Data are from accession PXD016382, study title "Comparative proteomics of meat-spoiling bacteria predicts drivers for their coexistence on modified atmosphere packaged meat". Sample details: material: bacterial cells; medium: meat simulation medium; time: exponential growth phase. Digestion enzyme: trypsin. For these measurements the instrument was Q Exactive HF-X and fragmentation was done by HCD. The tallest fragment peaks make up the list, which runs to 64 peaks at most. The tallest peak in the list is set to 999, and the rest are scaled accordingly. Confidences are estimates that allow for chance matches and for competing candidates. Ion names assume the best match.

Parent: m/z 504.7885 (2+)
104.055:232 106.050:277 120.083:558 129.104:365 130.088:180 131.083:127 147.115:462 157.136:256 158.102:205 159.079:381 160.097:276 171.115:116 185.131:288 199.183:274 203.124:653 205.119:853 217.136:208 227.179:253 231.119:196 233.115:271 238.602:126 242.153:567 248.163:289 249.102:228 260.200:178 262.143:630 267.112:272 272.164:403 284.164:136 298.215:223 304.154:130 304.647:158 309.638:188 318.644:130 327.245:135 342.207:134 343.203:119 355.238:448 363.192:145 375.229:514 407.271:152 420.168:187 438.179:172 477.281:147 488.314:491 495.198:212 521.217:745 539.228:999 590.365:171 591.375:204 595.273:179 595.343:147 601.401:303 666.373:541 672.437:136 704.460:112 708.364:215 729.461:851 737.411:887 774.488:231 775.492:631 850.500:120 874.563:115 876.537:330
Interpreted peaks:
- 147.115: y(1) +K
- 260.200: y(2) +L
- 407.271: y(3) +F
- 595.343: y(5) +GM
- 666.373: y(6) +A
- 737.411: y(7) +A
- 850.500: y(8) +L
- 159.079: b(2) +TG
- 272.164: b(3) +L
- 343.203: b(4) +A
- 129.104: y(1)-H2O
- 130.088: y(1)-NH3
- 131.083: a(2)
- 242.153: int(GLA)
- 104.055: immonium M
- 120.083: immonium F
Peptide: TGLAAGMFLK, 0.98
Formula: C46H77N11O12S | Calculated mass: 1007.5474 Da | Intensity explained: 27% | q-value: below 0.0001
Likely also present: EHGNTPFGALLIDK/3 at m/z 504.61, with y(2) 262.143, b(2) 267.112, y(3) 375.229, b(4) 438.179, y(4) 488.314, b(5) 539.228, y(5) 601.401, y(6) 672.437, y(7) 729.461, y(8) 876.537